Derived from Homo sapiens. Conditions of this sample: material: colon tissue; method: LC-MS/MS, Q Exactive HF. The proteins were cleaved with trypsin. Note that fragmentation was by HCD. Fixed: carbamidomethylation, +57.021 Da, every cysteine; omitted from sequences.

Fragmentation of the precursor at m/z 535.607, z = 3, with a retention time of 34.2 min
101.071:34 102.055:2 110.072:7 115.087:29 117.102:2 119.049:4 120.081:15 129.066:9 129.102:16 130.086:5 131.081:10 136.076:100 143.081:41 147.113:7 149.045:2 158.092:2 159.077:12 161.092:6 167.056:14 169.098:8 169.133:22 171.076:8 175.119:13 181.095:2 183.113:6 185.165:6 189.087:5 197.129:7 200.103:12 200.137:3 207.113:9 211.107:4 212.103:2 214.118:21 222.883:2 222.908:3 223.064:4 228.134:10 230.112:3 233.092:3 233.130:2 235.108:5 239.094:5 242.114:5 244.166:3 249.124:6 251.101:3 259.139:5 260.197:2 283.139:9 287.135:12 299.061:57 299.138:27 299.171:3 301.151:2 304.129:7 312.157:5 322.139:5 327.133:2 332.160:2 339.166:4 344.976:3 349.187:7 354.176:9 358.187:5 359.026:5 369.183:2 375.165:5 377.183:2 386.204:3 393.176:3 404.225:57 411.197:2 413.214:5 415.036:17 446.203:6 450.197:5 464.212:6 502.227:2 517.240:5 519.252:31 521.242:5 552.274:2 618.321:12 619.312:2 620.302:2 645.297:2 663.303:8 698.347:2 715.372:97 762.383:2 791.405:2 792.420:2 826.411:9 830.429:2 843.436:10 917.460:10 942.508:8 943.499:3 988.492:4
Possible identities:
* AAAYSAQVQPVDGATR [0.99]
PTMs: none
Molecular formula: C68H109N21O24
Matched intensity: 67%
Observed mass: 1603.799 Da
Marked peaks:
| m/z | ion |
|---|---|
| 175.119 | y1+ |
| 404.225 | y4+ |
| 519.252 | y5+ |
| 618.321 | y6+ |
| 715.372 | y7+ |
| 358.187 | y7++ |
| 843.436 | y8+ |
| 942.508 | y9+ |
| 143.081 | b2+ |
| 214.118 | b3+ |
| 377.183 | b4+ |
| 464.212 | b5+ |
| 663.303 | b7+ |
| 762.383 | b8+ |
| 158.092 | y1-NH3+ |
| 259.139 | y2-NH3+ |
| 502.227 | y5-NH3+ |
| 301.151 | y6-NH3++ |
| 698.347 | y7-NH3+ |
| 349.187 | y7-H2O++ |
| 826.411 | y8-NH3+ |
| 413.214 | y8-H2O++ |
| 446.203 | b5-H2O+ |
| 517.240 | b6-H2O+ |
| 645.297 | b7-H2O+ |
| 115.087 | a2+ |
| 129.066 | internal-GA |
| 131.081 | internal-SA-CO |
| 159.077 | internal-SA |
| 169.133 | internal-PV-CO |
| 197.129 | internal-PV |
| 200.103 | internal-AQ |
| 207.113 | internal-AY-CO |
| 212.103 | internal-GAT-H2O |
| 228.134 | internal-QV |
| 230.112 | internal-GAT |
| 233.092 | internal-YS-H2O |
| 235.108 | internal-AY |
| 251.101 | internal-YS |
| 287.135 | internal-SAQ |
| 299.171 | internal-AQV |
| 304.129 | internal-AYS-H2O |
| 312.157 | internal-PVD |
| 322.139 | internal-AYS |
| 386.204 | internal-SAQV |
| 393.176 | internal-AAYS |
| 450.197 | internal-YSAQ |
| 101.071 | Imm-Q |
| 136.076 | Imm-Y |